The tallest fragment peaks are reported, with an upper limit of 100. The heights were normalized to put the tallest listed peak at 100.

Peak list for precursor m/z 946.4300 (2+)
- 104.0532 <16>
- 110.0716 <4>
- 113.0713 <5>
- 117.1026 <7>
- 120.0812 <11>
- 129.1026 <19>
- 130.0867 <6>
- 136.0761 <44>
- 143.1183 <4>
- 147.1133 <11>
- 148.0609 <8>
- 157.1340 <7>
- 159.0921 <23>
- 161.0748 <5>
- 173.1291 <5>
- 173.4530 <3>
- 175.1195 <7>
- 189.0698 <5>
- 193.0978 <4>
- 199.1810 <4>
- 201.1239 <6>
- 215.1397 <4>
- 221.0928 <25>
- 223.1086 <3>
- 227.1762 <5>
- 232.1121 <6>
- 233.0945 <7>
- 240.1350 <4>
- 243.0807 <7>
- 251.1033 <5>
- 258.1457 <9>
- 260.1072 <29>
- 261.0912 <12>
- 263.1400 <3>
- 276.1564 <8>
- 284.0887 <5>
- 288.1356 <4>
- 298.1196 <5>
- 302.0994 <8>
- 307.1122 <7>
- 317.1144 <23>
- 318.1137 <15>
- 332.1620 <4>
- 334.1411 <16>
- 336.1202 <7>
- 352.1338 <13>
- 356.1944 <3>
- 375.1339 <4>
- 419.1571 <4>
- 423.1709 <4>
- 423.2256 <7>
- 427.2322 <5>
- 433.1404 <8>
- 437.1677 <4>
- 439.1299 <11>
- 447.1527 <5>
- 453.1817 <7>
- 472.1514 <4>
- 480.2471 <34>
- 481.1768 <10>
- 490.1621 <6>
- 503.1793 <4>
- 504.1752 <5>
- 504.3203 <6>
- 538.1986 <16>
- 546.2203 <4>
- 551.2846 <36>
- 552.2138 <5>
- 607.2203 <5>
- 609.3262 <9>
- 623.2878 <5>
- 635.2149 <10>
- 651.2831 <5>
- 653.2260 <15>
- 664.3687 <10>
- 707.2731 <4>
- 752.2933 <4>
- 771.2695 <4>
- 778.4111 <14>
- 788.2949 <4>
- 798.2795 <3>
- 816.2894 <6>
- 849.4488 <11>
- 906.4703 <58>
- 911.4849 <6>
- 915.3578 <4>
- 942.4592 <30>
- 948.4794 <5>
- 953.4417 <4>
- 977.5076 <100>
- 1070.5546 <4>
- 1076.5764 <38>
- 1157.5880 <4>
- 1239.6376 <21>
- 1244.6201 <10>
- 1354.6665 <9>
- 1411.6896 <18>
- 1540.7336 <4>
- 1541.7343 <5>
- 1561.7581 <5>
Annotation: y1 +K (147.1133), y2 +E (276.1564), y3 +F (423.2256), y4 +G (480.2471), y5 +A (551.2846), y6 +I (664.3687), y7 +N (778.4111), y8 +A (849.4488), y9 +G (906.4703), y10 +A (977.5076), y11 +V (1076.5764), y12 +Y (1239.6376), y13 +D (1354.6665), y14 +G (1411.6896), y15 +E (1540.7336), b2 +YG (221.0928), b3 +M (352.1338), b4 +E (481.1768), b5 +G (538.1986), b6 +D (653.2260), b7 +Y (816.2894), b8 +V (915.3578), y1-H2O (129.1026), y1-NH3 (130.0867), y2-H2O (258.1457), b6-H2O (635.2149), b7-H2O (798.2795), a2 (193.0978), a4 (453.1817), a7 (788.2949), int. GM-CO (161.0748), int. GM (189.0698), int. ME-CO (233.0945), int. ME-H2O (243.0807), int. ME (261.0912), int. YV (263.1400), int. EGD-H2O (284.0887), int. EGD (302.0994), int. GME (318.1137), int. GFE (334.1411), int. GDY (336.1202), int. GANI (356.1944), int. GMEG (375.1339), int. MEGD (433.1404), M immonium (104.0532), F immonium (120.0812), Y immonium (136.0761), y15 iso1 (1541.7343)
Likeliest peptide: YGMEGDYVAGANIAGFEK
Certainty: confident
Modified residues: none
Elemental formula: C84H122N20O28S
Calculated mass: 1890.8458 Da
Mass error: -0.2 ppm
Intensity explained: 67%
Cleavages seen: 16 of 17
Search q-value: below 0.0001
Measured neutral mass: 1890.845 Da
Order taken from the database: Y1-G2

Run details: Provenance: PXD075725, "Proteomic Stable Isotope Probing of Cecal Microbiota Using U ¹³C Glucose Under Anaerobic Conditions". Experimental condition: organism: mouse cecal microbiota; treatment: 100% U-13C glucose labelling; medium: deoxygenated M9 medium with 0.3 g/L sodium thioglycolate; setting: anaerobic incubation. Enzymatic digestion was performed using trypsin. Which instrument and fragmentation? Orbitrap Fusion Lumos and HCD.